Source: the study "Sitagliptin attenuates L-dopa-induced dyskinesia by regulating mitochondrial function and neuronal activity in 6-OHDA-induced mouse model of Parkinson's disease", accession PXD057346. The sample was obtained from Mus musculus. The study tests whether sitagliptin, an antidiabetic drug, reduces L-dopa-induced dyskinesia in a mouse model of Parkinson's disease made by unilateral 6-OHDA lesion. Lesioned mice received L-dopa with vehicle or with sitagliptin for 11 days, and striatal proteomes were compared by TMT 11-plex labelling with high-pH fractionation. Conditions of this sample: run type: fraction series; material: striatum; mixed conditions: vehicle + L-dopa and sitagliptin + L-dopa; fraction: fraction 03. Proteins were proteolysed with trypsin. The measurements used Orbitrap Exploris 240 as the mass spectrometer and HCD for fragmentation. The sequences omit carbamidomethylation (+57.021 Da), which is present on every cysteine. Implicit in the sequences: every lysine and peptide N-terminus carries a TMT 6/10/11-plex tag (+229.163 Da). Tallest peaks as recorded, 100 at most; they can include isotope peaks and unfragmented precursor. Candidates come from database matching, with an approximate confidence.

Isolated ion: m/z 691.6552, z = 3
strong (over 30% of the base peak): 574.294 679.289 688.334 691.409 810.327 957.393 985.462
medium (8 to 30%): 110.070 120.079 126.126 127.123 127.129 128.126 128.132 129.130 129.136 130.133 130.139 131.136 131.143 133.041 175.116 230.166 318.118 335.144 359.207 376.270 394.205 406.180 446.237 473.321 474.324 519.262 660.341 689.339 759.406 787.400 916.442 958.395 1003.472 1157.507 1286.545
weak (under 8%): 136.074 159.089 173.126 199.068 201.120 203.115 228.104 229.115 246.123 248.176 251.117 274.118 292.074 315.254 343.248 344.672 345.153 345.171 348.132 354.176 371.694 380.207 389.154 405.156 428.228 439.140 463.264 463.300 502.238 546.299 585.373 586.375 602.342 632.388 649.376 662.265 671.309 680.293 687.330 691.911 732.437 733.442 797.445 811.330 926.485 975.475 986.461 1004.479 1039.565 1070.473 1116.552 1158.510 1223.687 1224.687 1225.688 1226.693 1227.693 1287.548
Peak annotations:
y1 +R 175.116
y2 +C 335.144
y3 +A 406.180
y4 +L 519.262
y5 +C 679.289
y6 +M 810.327
y7 +F 957.393
y8 +I 1070.473
y9 +S 1157.507
y10 +E 1286.545
b1 +E 359.207
b2 +S 446.237
b3 +Q 574.294
b4 +N 688.334
b5 +V 787.400
b6 +E 916.442
b7 +S 1003.472
b8 +I 1116.552
y2-NH3 318.118
y3-NH3 389.154
y4-NH3 502.238
y5-NH3 662.265
b2-H2O 428.228
b4-NH3 671.309
b7-H2O 985.462
a3 546.299
a4 660.341
a5 759.406
a7 975.475
internal SI-CO 173.126
internal SI 201.120
internal VE 229.115
internal CL-CO 246.123
internal CL 274.118
internal MC 292.074
internal CLA 345.153
internal MCL 405.156
internal FMC 439.140
imm F 120.079
imm C(cam) 133.041
intact tag 230.166
reporter ion 126.126
reporter ion 127.123
reporter ion 127.129
reporter ion 128.126
reporter ion 128.132
reporter ion 129.130
reporter ion 129.136
reporter ion 130.133
reporter ion 130.139
reporter ion 131.136
reporter ion 131.143
y5 iso1 680.293
b4 iso1 689.339
y6 iso1 811.330
y7 iso1 958.395
b7-H2O iso1 986.461
b7 iso1 1004.479
y9 iso1 1158.510
y10 iso1 1287.548
Best candidate: ESQNVESIFMCLACR
Confidence: 0.99
Runners-up: none
Modifications: only the fixed ones; Chemical formula: C83[13C]4H142N23[15N]O28S3; Theoretical neutral mass: 2071.9692 Da; Intensity explained: 78%; Cleavages seen: 14 of 14; Protein: Ras-related protein Rab-33A (Rab33a, P97950); Residues: 187-201; Neutral mass: 2071.944 Da